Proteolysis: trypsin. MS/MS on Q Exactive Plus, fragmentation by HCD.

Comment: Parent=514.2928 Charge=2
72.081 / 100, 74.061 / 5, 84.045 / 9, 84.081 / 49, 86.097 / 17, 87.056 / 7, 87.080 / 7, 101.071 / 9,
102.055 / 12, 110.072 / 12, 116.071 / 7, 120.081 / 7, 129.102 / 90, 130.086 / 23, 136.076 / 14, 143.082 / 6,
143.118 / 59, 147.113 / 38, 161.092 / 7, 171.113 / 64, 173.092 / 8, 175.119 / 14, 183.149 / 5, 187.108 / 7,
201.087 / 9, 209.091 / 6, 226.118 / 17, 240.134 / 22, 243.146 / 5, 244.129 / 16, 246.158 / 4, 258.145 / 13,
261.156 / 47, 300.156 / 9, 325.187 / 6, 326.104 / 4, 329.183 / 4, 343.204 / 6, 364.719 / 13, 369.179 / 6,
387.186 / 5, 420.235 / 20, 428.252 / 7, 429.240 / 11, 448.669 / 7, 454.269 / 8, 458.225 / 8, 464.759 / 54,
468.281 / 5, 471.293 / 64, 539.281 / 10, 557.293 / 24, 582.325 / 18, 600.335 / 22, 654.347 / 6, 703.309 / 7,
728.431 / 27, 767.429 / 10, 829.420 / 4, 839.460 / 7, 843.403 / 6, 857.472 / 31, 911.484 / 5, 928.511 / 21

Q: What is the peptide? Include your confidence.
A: VAEKEPINK (99%)

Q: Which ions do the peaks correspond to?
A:
- imm(V), 72.08
- imm(E-H2O), 84.05
- imm(K-NH3), 84.08
- imm(L/I), 86.10
- imm(N), 87.06
- imm(E), 102.06
- y1-H2O, 129.10
- y1-NH3, 130.09
- a2, 143.12
- y1, 147.11
- b2, 171.11
- internal AE-CO, 173.09
- internal AE, 201.09
- internal EK-H2O, 240.13
- y2-H2O, 243.15
- y2-NH3, 244.13
- internal EK, 258.15
- y2, 261.16
- b3, 300.16
- internal PIN, 325.19
- internal AEK, 329.18
- y6^2+, 364.72
- internal EKE-H2O, 369.18
- internal EKE, 387.19
- y7-H2O^2+, 420.24
- b4, 428.25
- y7^2+, 429.24
- y4-NH3, 454.27
- internal AEKE, 458.23
- y8^2+, 464.76
- internal KEPI, 468.28
- y4, 471.29
- b5-H2O, 539.28
- b5, 557.29
- y5-H2O, 582.33
- y5, 600.34
- b6, 654.35
- y6, 728.43
- b7, 767.43
- y7-H2O, 839.46
- y7, 857.47
- y8-NH3, 911.48
- y8, 928.51

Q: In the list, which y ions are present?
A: y1, y2, y4, y5, y6, y7 and y8.

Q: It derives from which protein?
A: Active breakpoint cluster region-related protein (Abr, Q5SSL4), residues 782 to 790.

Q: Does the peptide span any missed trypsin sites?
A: Missed after K4; count 1.